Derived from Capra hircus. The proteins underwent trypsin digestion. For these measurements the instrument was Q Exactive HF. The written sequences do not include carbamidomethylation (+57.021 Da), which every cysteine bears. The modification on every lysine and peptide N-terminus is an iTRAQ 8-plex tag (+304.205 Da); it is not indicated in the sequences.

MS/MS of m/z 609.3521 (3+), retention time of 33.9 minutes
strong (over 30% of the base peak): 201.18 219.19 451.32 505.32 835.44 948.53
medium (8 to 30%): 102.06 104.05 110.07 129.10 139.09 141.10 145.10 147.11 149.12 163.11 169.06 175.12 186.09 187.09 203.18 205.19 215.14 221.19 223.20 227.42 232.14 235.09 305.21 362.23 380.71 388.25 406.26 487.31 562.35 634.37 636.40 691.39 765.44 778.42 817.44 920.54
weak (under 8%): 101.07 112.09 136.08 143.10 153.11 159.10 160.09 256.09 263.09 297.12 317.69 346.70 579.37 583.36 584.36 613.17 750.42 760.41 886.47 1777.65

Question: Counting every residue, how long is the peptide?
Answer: It has 12 residues.

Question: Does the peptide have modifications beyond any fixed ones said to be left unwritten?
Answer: Negative.

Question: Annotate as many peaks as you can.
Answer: 101.07 is Imm-Q; 102.06 is Imm-E; 186.09 is internal GQ; 305.21 is tag ion; 406.26 is b1; 451.32 is y1; 487.31 is b2-H2O; 505.32 is b2; 562.35 is y2-NH3; 579.37 is y2; 634.37 is b3; 636.40 is y3; 691.39 is b4; 750.42 is a5; 760.41 is b5-H2O; 765.44 is y4; 778.42 is b5; 817.44 is b6-H2O; 835.44 is b6; 920.54 is a7; 948.53 is b7

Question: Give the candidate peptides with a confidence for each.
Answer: TVEGSGLIEGQK
Certainty: confident

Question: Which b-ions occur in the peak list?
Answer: b1, b2, b3, b4, b5, b6 and b7.

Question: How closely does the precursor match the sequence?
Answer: Theoretical m/z 609.3542; mass error -3.4 ppm.

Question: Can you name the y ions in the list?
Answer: y1, y2, y3 and y4.